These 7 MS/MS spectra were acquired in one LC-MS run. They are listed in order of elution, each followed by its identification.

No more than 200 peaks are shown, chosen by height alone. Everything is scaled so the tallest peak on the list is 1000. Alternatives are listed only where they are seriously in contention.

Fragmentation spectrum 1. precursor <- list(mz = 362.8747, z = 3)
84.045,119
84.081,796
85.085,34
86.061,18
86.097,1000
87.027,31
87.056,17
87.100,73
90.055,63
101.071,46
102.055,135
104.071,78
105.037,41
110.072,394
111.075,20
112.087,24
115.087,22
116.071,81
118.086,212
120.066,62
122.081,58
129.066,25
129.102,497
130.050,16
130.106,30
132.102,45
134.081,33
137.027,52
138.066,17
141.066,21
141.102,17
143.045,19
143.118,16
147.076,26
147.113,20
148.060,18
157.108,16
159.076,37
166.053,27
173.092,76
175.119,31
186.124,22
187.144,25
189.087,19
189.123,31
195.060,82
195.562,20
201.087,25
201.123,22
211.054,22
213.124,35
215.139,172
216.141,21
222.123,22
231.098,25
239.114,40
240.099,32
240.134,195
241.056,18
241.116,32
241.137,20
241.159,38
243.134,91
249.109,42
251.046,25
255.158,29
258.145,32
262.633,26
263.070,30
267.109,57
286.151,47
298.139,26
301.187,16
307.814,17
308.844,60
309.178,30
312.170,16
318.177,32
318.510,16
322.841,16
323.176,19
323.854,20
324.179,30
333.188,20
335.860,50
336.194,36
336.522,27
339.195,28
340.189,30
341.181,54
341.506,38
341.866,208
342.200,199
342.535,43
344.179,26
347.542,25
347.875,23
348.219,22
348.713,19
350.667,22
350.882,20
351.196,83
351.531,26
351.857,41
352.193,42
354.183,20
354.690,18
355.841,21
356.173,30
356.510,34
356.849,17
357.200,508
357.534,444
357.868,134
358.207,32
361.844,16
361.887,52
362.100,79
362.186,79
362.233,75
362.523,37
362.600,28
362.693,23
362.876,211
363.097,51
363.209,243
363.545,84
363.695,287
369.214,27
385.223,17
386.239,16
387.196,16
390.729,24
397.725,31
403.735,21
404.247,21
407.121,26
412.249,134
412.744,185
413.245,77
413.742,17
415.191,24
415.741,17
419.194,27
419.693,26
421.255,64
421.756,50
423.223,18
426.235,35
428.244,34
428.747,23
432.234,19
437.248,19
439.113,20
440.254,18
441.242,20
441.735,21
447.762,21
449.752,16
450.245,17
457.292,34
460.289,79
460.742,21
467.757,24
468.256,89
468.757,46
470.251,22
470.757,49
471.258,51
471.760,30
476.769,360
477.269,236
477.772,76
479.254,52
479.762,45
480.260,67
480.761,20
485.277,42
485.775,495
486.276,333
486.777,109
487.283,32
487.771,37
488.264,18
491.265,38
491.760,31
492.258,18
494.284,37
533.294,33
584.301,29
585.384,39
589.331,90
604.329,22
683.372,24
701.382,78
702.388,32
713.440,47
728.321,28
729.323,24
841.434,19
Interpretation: KEKPAEKSAV (0.90)
Modifications: none
Monoisotopic mass: 1085.6081 Da
Cleavages seen: 7 of 9
Source protein: Regulation of nuclear pre-mRNA domain-containing protein 2 (RPRD2, Q5VT52)
Annotation: y1 = 118.086, y2 = 189.123, y4 = 404.247, y5 = 533.294, y6 = 604.329, y7 = 701.382, y7²⁺ = 351.196, b2 = 258.145, b3 = 386.239, b6 = 683.372, b8²⁺ = 449.752, b9²⁺ = 485.277, y9-H2O²⁺ = 470.757, b2-H2O = 240.134, b2-NH3 = 241.116, b3-NH3 = 369.214, b6-H2O²⁺ = 333.188, b7-NH3²⁺ = 397.725, b8-NH3²⁺ = 441.242, parent-NH3³⁺ = 357.200, parent³⁺ = 362.876, imm(E-H2O) = 84.045, imm(K-NH3) = 84.081, imm(E) = 102.055, imm(K-NH3) M+1 = 85.085, b2-H2O M+1 = 241.137, parent-NH3³⁺ M+1 = 357.534, parent-NH3³⁺ M+2 = 357.868, parent³⁺ M+1 = 363.209, parent³⁺ M+2 = 363.545, y9-H2O²⁺ M+1 = 471.258, y9-H2O²⁺ M+2 = 471.760, y7 M+1 = 702.388

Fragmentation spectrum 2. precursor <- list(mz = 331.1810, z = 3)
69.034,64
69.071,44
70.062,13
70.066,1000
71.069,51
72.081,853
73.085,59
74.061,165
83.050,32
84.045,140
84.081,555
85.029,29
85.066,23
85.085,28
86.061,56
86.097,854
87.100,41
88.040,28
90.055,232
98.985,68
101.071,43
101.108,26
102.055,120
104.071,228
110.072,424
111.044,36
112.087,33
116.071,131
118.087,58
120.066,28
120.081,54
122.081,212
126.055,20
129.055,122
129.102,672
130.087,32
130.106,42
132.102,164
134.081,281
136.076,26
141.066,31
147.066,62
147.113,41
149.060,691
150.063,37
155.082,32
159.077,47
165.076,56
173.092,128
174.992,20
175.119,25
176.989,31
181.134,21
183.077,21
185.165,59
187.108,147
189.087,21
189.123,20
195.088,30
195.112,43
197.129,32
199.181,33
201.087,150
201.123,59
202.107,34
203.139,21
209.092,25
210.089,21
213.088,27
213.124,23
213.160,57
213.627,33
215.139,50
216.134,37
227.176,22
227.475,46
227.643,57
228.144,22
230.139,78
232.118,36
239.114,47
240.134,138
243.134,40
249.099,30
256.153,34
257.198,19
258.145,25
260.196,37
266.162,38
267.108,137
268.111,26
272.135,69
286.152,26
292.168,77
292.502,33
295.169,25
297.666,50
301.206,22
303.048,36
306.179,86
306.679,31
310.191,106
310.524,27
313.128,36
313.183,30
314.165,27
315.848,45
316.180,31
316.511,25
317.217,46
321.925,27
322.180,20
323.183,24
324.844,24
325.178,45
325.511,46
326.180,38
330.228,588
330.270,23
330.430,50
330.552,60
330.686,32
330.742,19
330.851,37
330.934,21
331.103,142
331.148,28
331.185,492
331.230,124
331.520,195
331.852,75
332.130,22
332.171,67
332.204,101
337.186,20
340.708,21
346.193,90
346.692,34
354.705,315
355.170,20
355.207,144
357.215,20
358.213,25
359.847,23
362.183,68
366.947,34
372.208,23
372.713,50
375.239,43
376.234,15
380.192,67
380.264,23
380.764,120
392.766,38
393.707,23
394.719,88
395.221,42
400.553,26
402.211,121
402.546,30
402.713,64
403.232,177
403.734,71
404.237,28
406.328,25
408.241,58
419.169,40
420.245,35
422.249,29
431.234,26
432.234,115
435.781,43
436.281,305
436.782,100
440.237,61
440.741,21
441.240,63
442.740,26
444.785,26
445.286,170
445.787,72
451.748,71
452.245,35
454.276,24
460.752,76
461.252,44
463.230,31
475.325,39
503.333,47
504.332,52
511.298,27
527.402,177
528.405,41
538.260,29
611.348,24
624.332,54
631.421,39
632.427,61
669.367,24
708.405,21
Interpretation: HELTGHKVA (0.99)
Modifications: none
Monoisotopic mass: 990.5247 Da
Cleavages seen: 7 of 8
Source protein: 5'-AMP-activated protein kinase catalytic subunit alpha-1 (PRKAA1, Q13131)
Annotation: y1 = 90.055, y2 = 189.123, y3 = 317.217, y4 = 454.276, y4²⁺ = 227.643, y5 = 511.298, y5²⁺ = 256.153, b2 = 267.108, b3 = 380.192, b5 = 538.260, b7²⁺ = 402.211, b8²⁺ = 451.748, y7-NH3 = 708.405, y7-NH3²⁺ = 354.705, b2-H2O = 249.099, b3-H2O = 362.183, b4-H2O = 463.230, b4-H2O²⁺ = 232.118, b8-H2O²⁺ = 442.740, a2 = 239.114, parent-H2O³⁺ = 325.178, internal-GHK = 323.183, internal-GHKV = 422.249, imm(V) = 72.081, imm(T) = 74.061, imm(E-H2O) = 84.045, imm(K-NH3) = 84.081, imm(L/I) = 86.097, imm(K) = 101.108, imm(E) = 102.055, imm(H) = 110.072, imm(V) M+1 = 73.085, imm(K-NH3) M+1 = 85.085, imm(L/I) M+1 = 87.100, y4²⁺ M+1 = 228.144, b2 M+1 = 268.111, parent-H2O³⁺ M+1 = 325.511, y7-NH3²⁺ M+1 = 355.207, b7²⁺ M+1 = 402.713, b8²⁺ M+1 = 452.245

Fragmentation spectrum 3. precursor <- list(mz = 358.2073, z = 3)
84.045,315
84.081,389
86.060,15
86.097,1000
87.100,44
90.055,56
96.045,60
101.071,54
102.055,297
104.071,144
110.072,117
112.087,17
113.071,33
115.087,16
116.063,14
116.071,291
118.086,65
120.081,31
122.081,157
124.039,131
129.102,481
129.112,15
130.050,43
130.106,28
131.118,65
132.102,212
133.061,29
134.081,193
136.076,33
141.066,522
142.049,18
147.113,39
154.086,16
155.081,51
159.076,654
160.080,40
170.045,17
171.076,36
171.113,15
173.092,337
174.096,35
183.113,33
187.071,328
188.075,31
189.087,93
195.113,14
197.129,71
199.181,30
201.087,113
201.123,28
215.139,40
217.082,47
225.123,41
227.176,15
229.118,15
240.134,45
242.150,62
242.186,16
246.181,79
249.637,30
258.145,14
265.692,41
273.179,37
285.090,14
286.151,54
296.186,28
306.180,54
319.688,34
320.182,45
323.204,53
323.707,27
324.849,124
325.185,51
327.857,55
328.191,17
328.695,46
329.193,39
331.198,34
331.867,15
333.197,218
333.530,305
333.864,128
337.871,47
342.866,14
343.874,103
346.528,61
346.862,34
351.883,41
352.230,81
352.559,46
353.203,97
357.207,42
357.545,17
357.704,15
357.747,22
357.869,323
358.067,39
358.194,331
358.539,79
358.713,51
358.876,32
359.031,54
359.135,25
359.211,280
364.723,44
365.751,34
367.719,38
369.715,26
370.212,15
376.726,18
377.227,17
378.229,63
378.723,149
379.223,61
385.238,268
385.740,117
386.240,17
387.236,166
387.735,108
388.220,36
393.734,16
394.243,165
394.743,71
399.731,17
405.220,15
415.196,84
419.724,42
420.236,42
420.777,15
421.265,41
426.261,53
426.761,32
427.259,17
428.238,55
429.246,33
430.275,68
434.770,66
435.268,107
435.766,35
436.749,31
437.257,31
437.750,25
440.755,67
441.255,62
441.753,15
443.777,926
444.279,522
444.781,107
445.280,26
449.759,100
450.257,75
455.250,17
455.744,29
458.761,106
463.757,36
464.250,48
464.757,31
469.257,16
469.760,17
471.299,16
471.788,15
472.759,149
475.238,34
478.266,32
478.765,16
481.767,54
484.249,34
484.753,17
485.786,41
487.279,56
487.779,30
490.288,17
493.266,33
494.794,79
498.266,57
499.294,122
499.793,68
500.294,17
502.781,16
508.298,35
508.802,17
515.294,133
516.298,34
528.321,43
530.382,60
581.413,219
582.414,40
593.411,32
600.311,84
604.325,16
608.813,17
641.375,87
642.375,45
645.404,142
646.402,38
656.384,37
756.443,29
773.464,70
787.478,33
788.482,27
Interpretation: GELQDRKKV (0.99)
Modifications: none
Monoisotopic mass: 1071.6037 Da
Cleavages seen: 7 of 8
Source protein: Histone-lysine N-methyltransferase SETD2 (SETD2, Q9BYW2)
Annotation: y1 = 118.086, y2 = 246.181, y4 = 530.382, y4²⁺ = 265.692, y5 = 645.404, y5²⁺ = 323.204, y6 = 773.464, y6²⁺ = 387.236, y7²⁺ = 443.777, y7³⁺ = 296.186, y8²⁺ = 508.298, b2 = 187.071, b8²⁺ = 478.266, y6-NH3 = 756.443, y6-H2O²⁺ = 378.229, y6-NH3²⁺ = 378.723, y7-H2O²⁺ = 434.770, y7-NH3²⁺ = 435.268, y8-H2O²⁺ = 499.294, b7-H2O²⁺ = 405.220, b8-NH3²⁺ = 469.760, a2 = 159.076, internal-DRKK = 528.321, imm(E-H2O) = 84.045, imm(K-NH3) = 84.081, imm(L/I) = 86.097, imm(Q) = 101.071, imm(E) = 102.055, imm(R-NH3) = 112.087, imm(R) = 129.112, imm(L/I) M+1 = 87.100, a2 M+1 = 160.080, b2 M+1 = 188.075, y5²⁺ M+1 = 323.707, y6-NH3²⁺ M+1 = 379.223, y6²⁺ M+1 = 387.735, y7-NH3²⁺ M+1 = 435.766, y7²⁺ M+1 = 444.279, y7²⁺ M+2 = 444.781, y7²⁺ M+3 = 445.280, b8²⁺ M+1 = 478.765, y8-H2O²⁺ M+1 = 499.793, y8-H2O²⁺ M+2 = 500.294, y8²⁺ M+1 = 508.802, y5 M+1 = 646.402

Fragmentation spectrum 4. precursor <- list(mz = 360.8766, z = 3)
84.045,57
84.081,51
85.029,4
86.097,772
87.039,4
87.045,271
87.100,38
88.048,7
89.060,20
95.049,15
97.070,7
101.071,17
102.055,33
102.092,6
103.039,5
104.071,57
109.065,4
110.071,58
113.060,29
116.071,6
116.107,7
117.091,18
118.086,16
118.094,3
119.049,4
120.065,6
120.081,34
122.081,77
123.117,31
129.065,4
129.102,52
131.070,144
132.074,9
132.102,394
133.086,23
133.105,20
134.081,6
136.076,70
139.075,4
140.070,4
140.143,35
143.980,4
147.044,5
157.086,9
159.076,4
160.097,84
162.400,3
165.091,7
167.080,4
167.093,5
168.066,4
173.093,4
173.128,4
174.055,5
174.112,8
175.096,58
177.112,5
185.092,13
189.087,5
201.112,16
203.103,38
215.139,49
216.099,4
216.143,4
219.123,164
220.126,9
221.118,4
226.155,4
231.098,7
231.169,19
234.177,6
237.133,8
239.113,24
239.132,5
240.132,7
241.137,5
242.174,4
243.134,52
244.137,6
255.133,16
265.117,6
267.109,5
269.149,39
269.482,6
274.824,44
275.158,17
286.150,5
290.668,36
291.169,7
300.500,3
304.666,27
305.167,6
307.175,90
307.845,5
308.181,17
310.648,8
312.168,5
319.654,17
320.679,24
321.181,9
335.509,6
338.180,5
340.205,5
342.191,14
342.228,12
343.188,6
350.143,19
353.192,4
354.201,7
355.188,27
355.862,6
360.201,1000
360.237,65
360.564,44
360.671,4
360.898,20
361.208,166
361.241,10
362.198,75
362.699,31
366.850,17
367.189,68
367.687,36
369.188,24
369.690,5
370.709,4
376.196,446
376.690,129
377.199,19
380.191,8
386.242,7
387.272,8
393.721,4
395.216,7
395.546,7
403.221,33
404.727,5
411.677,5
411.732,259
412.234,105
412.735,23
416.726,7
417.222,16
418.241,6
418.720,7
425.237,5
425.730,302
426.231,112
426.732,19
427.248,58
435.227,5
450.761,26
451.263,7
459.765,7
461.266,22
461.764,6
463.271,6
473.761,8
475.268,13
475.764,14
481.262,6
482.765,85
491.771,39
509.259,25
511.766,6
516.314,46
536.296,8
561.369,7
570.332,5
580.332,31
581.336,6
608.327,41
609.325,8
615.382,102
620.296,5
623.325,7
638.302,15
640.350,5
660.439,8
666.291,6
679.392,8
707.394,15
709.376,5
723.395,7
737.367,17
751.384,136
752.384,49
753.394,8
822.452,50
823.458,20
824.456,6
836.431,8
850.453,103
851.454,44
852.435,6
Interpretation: IEHRSQVVL (0.99)
Modifications: none
Monoisotopic mass: 1079.6087 Da
Cleavages seen: 7 of 8
Source protein: DNA replication ATP-dependent helicase/nuclease DNA2 (DNA2, P51530)
Annotation: y1 = 132.102, y2 = 231.169, b2 = 243.134, b3 = 380.191, b4 = 536.296, b5 = 623.325, b5²⁺ = 312.168, b6 = 751.384, b6²⁺ = 376.196, b7 = 850.453, b7²⁺ = 425.730, b8²⁺ = 475.268, b6-H2O²⁺ = 367.189, b7-H2O²⁺ = 416.726, a2 = 215.139, internal-SQ = 216.099, internal-EH-CO = 239.113, internal-EH = 267.109, internal-HRSQ = 509.259, imm(E-H2O) = 84.045, imm(L/I) = 86.097, imm(Q) = 101.071, imm(E) = 102.055, imm(H) = 110.071, imm(L/I) M+1 = 87.100, y1 M+1 = 133.105, a2 M+1 = 216.143, b2 M+1 = 244.137, b6-H2O²⁺ M+1 = 367.687, b7²⁺ M+1 = 426.231, b7²⁺ M+2 = 426.732, b6 M+1 = 752.384, b7 M+1 = 851.454

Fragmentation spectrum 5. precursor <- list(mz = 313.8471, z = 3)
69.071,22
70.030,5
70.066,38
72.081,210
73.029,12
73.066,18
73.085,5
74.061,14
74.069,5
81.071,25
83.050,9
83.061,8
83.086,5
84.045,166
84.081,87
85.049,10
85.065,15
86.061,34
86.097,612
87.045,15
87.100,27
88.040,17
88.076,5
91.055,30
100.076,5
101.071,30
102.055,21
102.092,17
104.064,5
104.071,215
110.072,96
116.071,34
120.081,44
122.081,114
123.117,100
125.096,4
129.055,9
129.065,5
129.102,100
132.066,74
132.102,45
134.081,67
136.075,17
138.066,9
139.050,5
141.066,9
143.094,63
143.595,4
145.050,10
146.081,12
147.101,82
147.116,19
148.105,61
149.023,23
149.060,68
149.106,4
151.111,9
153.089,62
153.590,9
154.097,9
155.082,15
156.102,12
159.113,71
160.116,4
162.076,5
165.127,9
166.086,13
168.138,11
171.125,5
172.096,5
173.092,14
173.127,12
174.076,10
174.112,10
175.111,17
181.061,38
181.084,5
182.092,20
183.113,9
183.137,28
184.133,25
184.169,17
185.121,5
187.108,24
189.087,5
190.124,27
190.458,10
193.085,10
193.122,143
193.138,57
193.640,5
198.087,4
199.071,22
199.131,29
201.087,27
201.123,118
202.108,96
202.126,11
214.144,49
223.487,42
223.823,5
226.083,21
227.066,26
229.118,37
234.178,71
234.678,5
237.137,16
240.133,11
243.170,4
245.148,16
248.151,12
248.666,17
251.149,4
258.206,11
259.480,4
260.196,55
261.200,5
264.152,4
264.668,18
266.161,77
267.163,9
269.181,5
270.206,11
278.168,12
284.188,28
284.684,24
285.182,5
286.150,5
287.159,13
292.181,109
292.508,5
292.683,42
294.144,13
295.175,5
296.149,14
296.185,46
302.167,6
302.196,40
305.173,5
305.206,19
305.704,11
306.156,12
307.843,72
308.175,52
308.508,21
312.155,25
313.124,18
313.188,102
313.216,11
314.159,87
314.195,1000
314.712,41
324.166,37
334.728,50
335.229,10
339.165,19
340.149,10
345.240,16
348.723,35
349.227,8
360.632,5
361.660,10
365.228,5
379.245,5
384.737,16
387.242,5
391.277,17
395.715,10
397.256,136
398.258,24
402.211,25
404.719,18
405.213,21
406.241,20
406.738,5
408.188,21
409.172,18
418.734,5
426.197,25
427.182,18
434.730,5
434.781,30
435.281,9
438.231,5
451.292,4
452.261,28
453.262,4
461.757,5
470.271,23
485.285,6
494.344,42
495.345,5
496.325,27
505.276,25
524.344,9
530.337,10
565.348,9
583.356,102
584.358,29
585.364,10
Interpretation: QDISVHKL (0.99)
Modifications: none
Monoisotopic mass: 938.5185 Da
Cleavages seen: 7 of 7
Source protein: U3 small nucleolar ribonucleoprotein protein MPP10 (MPHOSPH10, O00566)
Annotation: y1 = 132.102, y2 = 260.196, y3 = 397.256, y3²⁺ = 199.131, y4 = 496.325, y4²⁺ = 248.666, y5 = 583.356, y5²⁺ = 292.181, y6²⁺ = 348.723, y7²⁺ = 406.241, b7²⁺ = 404.719, y2-NH3 = 243.170, y3-H2O = 379.245, y5-H2O = 565.348, b2-H2O = 226.083, b2-NH3 = 227.066, b3-H2O = 339.165, b3-NH3 = 340.149, b4-H2O = 426.197, b4-NH3 = 427.182, b7-H2O²⁺ = 395.715, a1 = 101.071, parent-H2O³⁺ = 307.843, internal-SVH-H2O = 306.156, internal-SVH = 324.166, internal-VHK = 365.228, internal-SVHK = 452.261, imm(V) = 72.081, imm(Q-NH3) = 84.045, imm(K-NH3) = 84.081, imm(L/I) = 86.097, imm(D) = 88.040, imm(H) = 110.072, imm(V) M+1 = 73.085, imm(Q-NH3) M+1 = 85.049, imm(L/I) M+1 = 87.100, y2 M+1 = 261.200, y5²⁺ M+1 = 292.683, parent-H2O³⁺ M+1 = 308.175, parent-H2O³⁺ M+2 = 308.508, y6²⁺ M+1 = 349.227, y3 M+1 = 398.258, internal-SVHK M+1 = 453.262, y5 M+1 = 584.358, y5 M+2 = 585.364

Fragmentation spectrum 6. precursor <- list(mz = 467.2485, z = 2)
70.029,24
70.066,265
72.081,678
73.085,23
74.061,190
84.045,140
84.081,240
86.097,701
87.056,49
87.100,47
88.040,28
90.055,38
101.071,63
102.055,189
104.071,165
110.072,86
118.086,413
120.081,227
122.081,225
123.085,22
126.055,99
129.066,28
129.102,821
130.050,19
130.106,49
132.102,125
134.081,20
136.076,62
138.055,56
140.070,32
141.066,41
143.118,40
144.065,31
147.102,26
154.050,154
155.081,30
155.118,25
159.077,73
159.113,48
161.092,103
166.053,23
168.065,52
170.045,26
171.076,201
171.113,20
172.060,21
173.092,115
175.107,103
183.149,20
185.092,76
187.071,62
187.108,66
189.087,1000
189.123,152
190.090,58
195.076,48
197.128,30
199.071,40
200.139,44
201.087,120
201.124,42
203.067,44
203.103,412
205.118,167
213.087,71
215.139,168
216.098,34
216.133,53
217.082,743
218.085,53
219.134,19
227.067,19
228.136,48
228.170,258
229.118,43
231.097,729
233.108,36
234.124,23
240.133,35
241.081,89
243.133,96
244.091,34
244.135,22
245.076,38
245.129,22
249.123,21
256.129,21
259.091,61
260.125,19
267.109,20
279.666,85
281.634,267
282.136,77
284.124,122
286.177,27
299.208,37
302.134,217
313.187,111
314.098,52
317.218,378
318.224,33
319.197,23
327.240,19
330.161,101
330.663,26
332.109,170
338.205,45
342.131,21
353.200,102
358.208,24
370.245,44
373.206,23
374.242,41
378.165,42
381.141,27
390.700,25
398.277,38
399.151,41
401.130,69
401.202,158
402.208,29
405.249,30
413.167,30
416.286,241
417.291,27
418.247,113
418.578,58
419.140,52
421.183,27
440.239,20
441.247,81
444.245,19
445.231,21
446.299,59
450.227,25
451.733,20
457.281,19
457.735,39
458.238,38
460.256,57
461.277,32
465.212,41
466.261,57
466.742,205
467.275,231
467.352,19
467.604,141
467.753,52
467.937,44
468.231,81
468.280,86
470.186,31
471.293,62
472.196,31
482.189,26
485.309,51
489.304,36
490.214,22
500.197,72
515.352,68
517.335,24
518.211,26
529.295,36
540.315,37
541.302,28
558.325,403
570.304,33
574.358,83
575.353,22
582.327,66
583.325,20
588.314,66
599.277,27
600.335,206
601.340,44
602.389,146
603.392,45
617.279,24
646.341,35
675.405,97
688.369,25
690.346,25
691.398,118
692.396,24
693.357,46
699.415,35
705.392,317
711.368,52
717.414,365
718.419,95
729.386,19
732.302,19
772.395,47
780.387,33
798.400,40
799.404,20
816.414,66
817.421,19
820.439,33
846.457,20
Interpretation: SEDSVVKAV (0.99)
Modifications: none
Monoisotopic mass: 932.4815 Da
Cleavages seen: 8 of 8
Source protein: Centromere protein I (CENPI, Q92674)
Annotation: y1 = 118.086, y2 = 189.123, y3 = 317.218, y4 = 416.286, y5 = 515.352, y6 = 602.389, y7 = 717.414, y8 = 846.457, b2 = 217.082, b3 = 332.109, b4 = 419.140, b5 = 518.211, b6 = 617.279, b8 = 816.414, y2-H2O = 171.113, y3-H2O = 299.208, y4-H2O = 398.277, b2-H2O = 199.071, b3-H2O = 314.098, b4-H2O = 401.130, b5-H2O = 500.197, b8-H2O = 798.400, a2 = 189.087, a5 = 490.214, internal-DSV-H2O = 284.124, internal-SVV = 286.177, internal-DSV = 302.134, internal-VVK = 327.240, internal-DSVV = 401.202, imm(V) = 72.081, imm(E-H2O) = 84.045, imm(K-NH3) = 84.081, imm(D) = 88.040, imm(E) = 102.055, imm(V) M+1 = 73.085, a2 M+1 = 190.090, b2 M+1 = 218.085, y3 M+1 = 318.224, internal-DSVV M+1 = 402.208, y4 M+1 = 417.291, y6 M+1 = 603.392, y7 M+1 = 718.419, b8-H2O M+1 = 799.404, b8 M+1 = 817.421

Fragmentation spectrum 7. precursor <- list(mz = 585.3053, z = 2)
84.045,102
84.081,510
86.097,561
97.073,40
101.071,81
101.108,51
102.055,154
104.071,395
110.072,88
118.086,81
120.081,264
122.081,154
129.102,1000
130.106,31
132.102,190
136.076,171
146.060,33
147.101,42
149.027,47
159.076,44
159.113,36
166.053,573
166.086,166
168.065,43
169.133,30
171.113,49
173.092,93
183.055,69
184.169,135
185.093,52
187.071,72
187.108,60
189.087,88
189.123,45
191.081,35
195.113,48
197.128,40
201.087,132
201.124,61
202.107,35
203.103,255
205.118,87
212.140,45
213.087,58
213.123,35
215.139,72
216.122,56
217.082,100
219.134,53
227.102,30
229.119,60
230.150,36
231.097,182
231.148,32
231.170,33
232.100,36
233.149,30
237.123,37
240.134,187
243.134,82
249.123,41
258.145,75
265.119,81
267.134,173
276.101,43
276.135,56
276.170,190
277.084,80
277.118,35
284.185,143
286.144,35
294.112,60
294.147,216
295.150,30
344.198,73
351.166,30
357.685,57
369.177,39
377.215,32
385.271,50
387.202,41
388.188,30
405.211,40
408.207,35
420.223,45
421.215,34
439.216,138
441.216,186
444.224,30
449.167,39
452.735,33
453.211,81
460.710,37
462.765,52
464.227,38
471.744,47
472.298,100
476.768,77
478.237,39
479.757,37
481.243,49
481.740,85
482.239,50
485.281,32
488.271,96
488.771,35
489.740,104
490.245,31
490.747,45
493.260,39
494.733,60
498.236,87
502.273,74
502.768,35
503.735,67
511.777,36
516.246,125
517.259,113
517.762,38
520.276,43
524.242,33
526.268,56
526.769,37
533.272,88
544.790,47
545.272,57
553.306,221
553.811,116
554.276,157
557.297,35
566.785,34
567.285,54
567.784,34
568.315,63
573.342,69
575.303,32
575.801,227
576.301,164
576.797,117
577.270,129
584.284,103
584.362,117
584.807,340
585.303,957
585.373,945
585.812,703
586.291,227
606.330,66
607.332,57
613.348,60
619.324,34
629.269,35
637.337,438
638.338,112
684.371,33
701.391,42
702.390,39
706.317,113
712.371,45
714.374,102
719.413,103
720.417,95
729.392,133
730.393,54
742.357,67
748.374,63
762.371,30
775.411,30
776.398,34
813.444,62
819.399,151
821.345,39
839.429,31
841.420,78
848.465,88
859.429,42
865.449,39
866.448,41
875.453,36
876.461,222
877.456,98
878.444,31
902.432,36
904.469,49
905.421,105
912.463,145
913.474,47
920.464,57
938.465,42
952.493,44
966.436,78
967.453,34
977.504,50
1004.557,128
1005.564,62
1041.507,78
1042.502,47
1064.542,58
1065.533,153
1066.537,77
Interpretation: KEFQPVFKM[Oxidation] (0.99)
Modifications: oxidation on M9
Monoisotopic mass: 1168.5951 Da
Cleavages seen: 7 of 8
Source protein: HEAT repeat-containing protein 3 (HEATR3, Q7Z4Q2)
Annotation: y1 = 166.053, y2 = 294.147, y3 = 441.216, y5 = 637.337, y7 = 912.463, y8 = 1041.507, b2 = 258.145, b3 = 405.211, b4 = 533.272, b6 = 729.392, b7 = 876.461, b8 = 1004.557, y2-NH3 = 277.118, y5-CH4SO = 573.342, y6-NH3 = 748.374, y8-CH4SO = 977.504, b2-H2O = 240.134, b3-H2O = 387.202, b3-NH3 = 388.188, b4-NH3 = 516.246, b6-NH3 = 712.371, b7-NH3 = 859.429, a1 = 101.108, a2 = 230.150, a3 = 377.215, a7 = 848.465, parent-CH4SO²⁺ = 553.306, parent²⁺ = 585.303, internal-PVF = 344.198, imm(E-H2O) = 84.045, imm(K-NH3) = 84.081, imm(Q) = 101.071, imm(E) = 102.055, imm(F) = 120.081, y2 M+1 = 295.150, parent-CH4SO²⁺ M+1 = 553.811, y5 M+1 = 638.338, b6 M+1 = 730.393, y7 M+1 = 913.474, b8 M+1 = 1005.564, y8 M+1 = 1042.502
Likely interfering peptide: SEKHM[Oxidation]IYTF, 2+, precursor 586.28. Ions: y1 = 166.086, b2 = 217.082, y2 = 267.134, b4 = 482.239, b5 = 629.269, b6 = 742.357, b7 = 905.421

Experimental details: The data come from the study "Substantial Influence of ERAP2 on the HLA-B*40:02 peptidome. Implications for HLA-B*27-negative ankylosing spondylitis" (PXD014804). Material from Homo sapiens was analysed. Experimental condition: strain: HMy2.C1R transfected with HLA-B*40:02; material: B lymphoblastoid cells; extract: HLA class I-bound peptides (W6/32 immunoaffinity, acid elution). A protease was not used on the sample before the peptides were measured. MS2 spectra: HCD, acquired on Q Exactive.